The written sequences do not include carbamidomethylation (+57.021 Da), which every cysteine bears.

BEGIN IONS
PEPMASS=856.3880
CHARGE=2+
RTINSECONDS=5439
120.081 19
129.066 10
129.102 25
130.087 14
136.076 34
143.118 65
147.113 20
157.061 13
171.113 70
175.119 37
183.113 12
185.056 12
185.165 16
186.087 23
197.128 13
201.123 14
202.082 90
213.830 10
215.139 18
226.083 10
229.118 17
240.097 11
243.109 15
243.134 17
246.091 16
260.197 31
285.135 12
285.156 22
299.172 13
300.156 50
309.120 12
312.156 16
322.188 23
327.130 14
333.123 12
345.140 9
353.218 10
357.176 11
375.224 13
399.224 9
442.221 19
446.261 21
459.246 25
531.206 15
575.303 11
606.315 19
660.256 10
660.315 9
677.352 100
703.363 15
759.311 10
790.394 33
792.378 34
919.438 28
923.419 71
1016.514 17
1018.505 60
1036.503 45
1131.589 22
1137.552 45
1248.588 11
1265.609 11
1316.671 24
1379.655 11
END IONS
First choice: SNMNQTIMDAFHFR
Estimated confidence: very strong
Modifications: none | Explained intensity: 43% | Cleavages seen: 12 of 13 | Source protein: Putative NAD(P)H nitroreductase SAV2523 (SAV2523, Q99RB2) | Protein positions: 2-15 | Organism: Staphylococcus aureus | Neutral mass: 1710.761 Da
Matched peaks:
| m/z | ion |
|---|---|
| 120.081 | imm F |
| 175.119 | y1+ |
| 185.056 | b2-NH3+ |
| 197.128 | internal-TI-H2O |
| 202.082 | b2+ |
| 215.139 | internal-TI |
| 243.109 | internal-NQ |
| 246.091 | internal-NM |
| 285.135 | internal-FH |
| 322.188 | y2+ |
| 333.123 | b3+ |
| 442.221 | y3-NH3+ |
| 459.246 | y3+ |
| 606.315 | y4+ |
| 677.352 | y5+ |
| 792.378 | y6+ |
| 923.419 | y7+ |
| 1036.503 | y8+ |
| 1137.552 | y9+ |
| 1248.588 | y10-NH3+ |
| 1265.609 | y10+ |
| 1379.655 | y11+ |

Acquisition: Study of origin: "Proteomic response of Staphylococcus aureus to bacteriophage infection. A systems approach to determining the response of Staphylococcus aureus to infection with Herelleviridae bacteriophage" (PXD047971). organism=Staphylococcus aureus. Sample details: strain: SA191REV (sequence type 239); material: cells; medium: LB. The protein sample was treated with trypsin for digestion. Spectra from Q Exactive HF.